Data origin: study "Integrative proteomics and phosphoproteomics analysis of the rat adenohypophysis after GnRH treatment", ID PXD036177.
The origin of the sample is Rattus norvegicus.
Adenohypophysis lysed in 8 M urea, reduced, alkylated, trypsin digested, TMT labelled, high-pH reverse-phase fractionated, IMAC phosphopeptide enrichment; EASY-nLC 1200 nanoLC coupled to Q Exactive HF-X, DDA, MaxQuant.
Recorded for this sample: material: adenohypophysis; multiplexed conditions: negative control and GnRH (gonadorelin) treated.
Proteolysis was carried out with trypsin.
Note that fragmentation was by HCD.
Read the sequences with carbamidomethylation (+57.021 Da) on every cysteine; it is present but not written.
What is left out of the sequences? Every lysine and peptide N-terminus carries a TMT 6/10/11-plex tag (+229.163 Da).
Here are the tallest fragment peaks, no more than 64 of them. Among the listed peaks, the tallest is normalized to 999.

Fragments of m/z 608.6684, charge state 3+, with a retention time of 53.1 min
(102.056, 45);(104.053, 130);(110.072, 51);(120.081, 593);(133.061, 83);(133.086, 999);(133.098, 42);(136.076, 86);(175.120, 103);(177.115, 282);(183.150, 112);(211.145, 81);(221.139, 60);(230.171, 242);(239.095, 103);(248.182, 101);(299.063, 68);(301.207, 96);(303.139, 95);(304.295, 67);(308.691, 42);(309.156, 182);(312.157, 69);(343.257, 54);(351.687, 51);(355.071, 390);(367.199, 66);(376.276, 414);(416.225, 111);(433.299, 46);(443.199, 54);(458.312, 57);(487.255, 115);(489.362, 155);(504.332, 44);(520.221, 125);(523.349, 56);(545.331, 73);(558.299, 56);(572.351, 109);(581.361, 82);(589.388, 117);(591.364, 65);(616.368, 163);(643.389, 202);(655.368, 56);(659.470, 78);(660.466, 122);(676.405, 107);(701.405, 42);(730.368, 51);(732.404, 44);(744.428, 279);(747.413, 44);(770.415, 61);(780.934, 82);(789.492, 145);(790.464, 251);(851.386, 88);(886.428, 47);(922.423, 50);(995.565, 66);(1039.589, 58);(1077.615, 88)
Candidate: IFWLLAGSDSQTTR (0.90)
Molecular formula: C80[13C]4H131N20[15N]O24
Error: +2.9 ppm
Matched intensity: 17%
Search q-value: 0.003
Protein: Threonine synthase-like 2 (Thnsl2, Q5M7T9)
Observed mass: 1822.983 Da
Stretches of unproven order: F2-W3, G7-T13
Labelled peaks: immonium F at 120.08, y1 at 175.12, intact tag at 230.17, b1 at 343.26, b3 at 676.41, b4 at 789.49, y8 at 851.39, y9 at 922.42